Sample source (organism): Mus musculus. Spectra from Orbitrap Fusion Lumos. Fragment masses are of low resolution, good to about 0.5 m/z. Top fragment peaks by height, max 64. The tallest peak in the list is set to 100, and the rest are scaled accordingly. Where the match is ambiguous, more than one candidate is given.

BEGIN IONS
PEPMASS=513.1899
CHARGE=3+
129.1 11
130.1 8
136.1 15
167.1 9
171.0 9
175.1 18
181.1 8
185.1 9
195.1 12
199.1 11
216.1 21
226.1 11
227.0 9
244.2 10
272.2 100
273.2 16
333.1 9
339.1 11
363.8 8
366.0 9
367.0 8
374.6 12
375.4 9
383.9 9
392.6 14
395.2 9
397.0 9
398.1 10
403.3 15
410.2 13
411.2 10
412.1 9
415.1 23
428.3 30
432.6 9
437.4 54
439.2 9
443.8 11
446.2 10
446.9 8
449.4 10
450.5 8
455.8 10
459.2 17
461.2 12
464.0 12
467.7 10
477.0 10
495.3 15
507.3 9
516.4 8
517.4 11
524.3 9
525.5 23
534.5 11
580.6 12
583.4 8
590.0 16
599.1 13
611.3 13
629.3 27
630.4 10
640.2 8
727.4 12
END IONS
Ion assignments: 272.2 [y2+], 428.3 [y4-H3PO4+], 216.1 [a2+], 175.1 [y1+], 727.4 [y6+], 461.2 [y8++], 226.1 [b2-H2O+], 244.2 [b2+], 439.2 [y3+], 583.4 [y10++], 640.2 [y5+]
Peptide: NEEDEGHSNSS(+79.97)PR
Confidence: 95%
Also possible: none found
Modified residues: phosphorylation on S11
Calculated mass: 1536.5478 Da
Mass error: +0.0 ppm
Bonds covered: 8 of 12
Species: Mus musculus
Neutral mass: 1536.548 Da
Residues the ladder does not order: N1-E2, D4-E5, G6-H7, N9-S10